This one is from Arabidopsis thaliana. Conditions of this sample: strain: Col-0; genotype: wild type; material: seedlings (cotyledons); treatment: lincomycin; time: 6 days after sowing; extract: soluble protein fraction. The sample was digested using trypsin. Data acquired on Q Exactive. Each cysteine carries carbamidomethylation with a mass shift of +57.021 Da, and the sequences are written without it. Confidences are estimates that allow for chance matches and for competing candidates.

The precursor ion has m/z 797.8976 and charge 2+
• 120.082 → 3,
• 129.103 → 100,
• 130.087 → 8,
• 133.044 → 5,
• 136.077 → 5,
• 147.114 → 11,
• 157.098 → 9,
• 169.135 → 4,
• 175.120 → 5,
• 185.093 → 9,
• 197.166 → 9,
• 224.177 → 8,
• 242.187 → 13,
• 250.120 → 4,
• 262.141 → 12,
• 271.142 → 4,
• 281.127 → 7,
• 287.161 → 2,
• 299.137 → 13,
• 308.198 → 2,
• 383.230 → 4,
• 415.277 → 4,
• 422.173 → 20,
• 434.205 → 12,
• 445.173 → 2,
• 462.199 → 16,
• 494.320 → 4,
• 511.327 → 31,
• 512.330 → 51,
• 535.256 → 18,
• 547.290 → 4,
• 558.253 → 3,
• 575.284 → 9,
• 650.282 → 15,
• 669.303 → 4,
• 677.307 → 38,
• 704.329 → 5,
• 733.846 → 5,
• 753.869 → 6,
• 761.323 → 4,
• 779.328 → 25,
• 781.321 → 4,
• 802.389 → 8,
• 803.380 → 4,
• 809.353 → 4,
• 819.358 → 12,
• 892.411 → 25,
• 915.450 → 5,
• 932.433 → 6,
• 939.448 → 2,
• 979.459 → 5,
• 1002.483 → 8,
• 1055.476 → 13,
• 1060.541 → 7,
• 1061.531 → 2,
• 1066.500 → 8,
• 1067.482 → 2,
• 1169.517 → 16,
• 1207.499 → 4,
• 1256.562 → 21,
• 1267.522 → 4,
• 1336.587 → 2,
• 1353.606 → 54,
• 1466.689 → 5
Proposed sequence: KLPSNYIEDICDK
Assignment confidence: almost certain, 99%
Calculated monoisotopic mass: 1593.7709 Da
Precursor error: +6.1 ppm
Neutral mass: 1593.781 Da
Order not shown by the fragments: none
Marked peaks: {"y(1)": 147.114, "y(2)": 262.141, "y(3)": 422.173, "y(4)": 535.256, "y(5)": 650.282, "y(6)": 779.328, "y(7)": 892.411, "y(8)": 1055.476, "y(9)": 1169.517, "y(10)": 1256.562, "y(11)": 1353.606, "y(11)++": 677.307, "y(12)": 1466.689, "y(12)++": 733.846, "b(2)": 242.187, "b(9)": 1060.541, "y(1)-H2O": 129.103, "y(1)-NH3": 130.087, "y(6)-H2O": 761.323, "y(11)-NH3": 1336.587, "b(2)-H2O": 224.177, "int. PS-CO": 157.098, "int. PS": 185.093, "int. PSN-H2O": 281.127, "int. PSN": 299.137, "int. PSNY": 462.199, "int. PSNYI": 575.284, "int. PSNYIE": 704.329, "immonium C(cam)": 133.044, "immonium Y": 136.077}